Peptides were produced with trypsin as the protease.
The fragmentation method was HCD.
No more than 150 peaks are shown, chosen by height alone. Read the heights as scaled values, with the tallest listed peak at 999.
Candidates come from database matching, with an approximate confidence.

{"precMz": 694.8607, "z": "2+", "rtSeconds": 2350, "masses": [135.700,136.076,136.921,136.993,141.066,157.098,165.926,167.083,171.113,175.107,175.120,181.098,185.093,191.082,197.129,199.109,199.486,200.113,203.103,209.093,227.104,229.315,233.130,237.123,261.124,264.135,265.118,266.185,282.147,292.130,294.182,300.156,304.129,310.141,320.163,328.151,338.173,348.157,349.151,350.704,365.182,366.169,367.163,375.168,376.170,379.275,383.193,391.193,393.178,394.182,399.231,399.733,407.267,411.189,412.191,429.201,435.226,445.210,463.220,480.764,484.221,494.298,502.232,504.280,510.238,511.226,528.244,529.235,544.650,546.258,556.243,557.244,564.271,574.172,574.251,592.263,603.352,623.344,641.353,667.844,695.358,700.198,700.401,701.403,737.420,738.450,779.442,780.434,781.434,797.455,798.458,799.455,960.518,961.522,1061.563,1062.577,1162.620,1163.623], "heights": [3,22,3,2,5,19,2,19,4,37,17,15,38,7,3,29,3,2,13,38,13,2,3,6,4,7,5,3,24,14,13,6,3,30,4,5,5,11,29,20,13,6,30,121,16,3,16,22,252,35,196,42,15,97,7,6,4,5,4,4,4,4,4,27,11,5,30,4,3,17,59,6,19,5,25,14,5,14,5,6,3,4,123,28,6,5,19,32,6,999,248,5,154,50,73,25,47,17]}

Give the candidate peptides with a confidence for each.
EPTTYPPVLSER (very high)

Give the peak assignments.
y7 (797.455) | y7 13C (798.458) | y7^2 (399.231) | y8 (960.518) | y6 (700.401) | b4-H2O (411.189) | y9 (1061.563) | y8 13C (961.522) | y10 (1162.620) | y7^2 13C (399.733) | int TT-H2O (185.093) | b2-H2O (209.093) | int TT-CO (175.107) | y7-NH3 (780.434) | b3-H2O (310.141) | a2 (199.109) | y6 13C (701.403) | y4 (504.280) | b5-H2O (574.251) | y3 (391.193) | immonium Y (136.076) | y6^2 (350.704) | y7-H2O (779.442) | a5 (564.271) | y10 13C (1163.623) | y1 (175.120) | int PPVL (407.267) | int PPVLSE (623.344) | b5 (592.263) | b2 (227.104) | int TT (203.103) | int PPV (294.182) | int TTY-H2O (348.157) | b4-H2O 13C (412.191) | int TY-CO (237.123) | a3 (300.156) | y7-NH3 13C (781.434) | b4 (429.201) | int TTY (366.169) | int TY (265.118) | y7 13C2 (799.455) | b3 (328.151) | y5 (603.352) | int YP (261.124) | y8^2 (480.764) | int PTTY (463.220) | int PPVLS (494.298) | int PV (197.129) | int YP-CO (233.130) | a2 13C (200.113)

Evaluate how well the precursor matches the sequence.
Calc. m/z 694.8564, error +6.1 ppm.

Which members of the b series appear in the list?
b2, b3, b4 and b5.

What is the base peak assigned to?
The peak at m/z 797.455 is assigned to y7, which represents the last 7 residues (PPVLSER), charge 1+.

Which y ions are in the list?
y1, y3, y4, y5, y6, y7, y8, y9 and y10.